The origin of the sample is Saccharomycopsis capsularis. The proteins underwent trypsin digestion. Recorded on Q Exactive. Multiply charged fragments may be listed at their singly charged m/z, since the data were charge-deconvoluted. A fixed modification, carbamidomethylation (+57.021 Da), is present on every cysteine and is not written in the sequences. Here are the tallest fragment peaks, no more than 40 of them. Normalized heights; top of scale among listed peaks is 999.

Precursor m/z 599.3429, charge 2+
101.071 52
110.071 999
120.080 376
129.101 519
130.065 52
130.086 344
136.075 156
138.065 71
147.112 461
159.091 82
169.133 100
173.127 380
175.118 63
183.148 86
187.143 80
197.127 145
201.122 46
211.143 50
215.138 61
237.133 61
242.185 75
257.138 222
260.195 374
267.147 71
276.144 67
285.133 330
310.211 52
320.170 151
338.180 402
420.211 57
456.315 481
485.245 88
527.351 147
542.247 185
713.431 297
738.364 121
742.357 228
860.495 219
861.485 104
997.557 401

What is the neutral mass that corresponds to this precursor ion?
Evaluating 2 × (m/z − 1.00728) gives 1196.671 Da.

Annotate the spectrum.
147.112 → y1
260.195 → y2
456.315 → y4
527.351 → y5
713.431 → y6
860.495 → y7
997.557 → y8
201.122 → b2
338.180 → b3
485.245 → b4
742.357 → b6
420.211 → b7^2+
129.101 → y1-H2O
130.086 → y1-NH3
242.185 → y2-H2O
320.170 → b3-H2O
173.127 → a2
169.133 → internal PV-CO
197.127 → internal PV
237.133 → internal VH
257.138 → internal HF-CO
285.133 → internal HF
310.211 → internal PVL
542.247 → internal HFWA
110.071 → immonium H
120.080 → immonium F
159.091 → immonium W

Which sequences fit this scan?
1. TVHFWAPVLK (confidence 99%)

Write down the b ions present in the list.
b2, b3, b4, b6 and b7.